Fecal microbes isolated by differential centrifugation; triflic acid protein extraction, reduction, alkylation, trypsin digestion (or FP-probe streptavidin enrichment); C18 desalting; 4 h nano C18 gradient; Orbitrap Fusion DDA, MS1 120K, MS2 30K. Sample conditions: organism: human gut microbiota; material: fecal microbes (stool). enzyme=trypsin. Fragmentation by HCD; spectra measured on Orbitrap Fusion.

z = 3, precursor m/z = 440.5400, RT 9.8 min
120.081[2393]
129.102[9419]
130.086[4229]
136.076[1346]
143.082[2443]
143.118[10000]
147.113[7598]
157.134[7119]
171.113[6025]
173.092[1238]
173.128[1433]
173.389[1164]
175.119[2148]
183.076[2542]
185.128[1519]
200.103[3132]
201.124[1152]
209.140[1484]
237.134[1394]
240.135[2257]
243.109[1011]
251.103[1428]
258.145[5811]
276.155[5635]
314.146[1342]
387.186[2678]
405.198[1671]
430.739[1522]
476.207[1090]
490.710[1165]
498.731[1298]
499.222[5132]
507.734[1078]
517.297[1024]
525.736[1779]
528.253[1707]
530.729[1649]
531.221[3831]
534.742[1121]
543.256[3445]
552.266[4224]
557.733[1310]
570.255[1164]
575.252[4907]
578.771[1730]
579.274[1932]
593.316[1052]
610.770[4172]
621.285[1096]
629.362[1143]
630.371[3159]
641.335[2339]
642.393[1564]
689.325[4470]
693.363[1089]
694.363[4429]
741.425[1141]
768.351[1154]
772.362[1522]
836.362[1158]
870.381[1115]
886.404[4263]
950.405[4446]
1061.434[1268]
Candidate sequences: {"IGAQNM[Oxidation]HFEEK": "99%"}
Formula: C56H86N16O19S
Monoisotopic mass: 1318.5976 Da
Error: +0.4 ppm
Share of listed intensity explained: 57%
Bond coverage: 8 of 10
Neutral mass: 1318.598 Da
Order not fixed by the main ion series: I1-G2, A3-Q4
Labelled peaks: imm F (120.081), y(1)-H2O (129.102), y(1)-NH3 (130.086), a(2) (143.118), y(1) (147.113), b(2) (171.113), internal AQ (200.103), internal QN (243.109), y(2)-H2O (258.145), y(2) (276.155), internal AQN (314.146), y(3)-H2O (387.186), y(3) (405.198), y(8)-H2O++ (530.729), y(8)-NH3++ (531.221), y(9)-CH4SO++ (543.256), y(4) (552.266), y(9)++ (575.252), y(5) (689.325), b(7) (768.351), y(6)-CH4SO (772.362), y(6) (836.362), y(7)-CH4SO (886.404), y(7) (950.405), y(8)-NH3 (1061.434)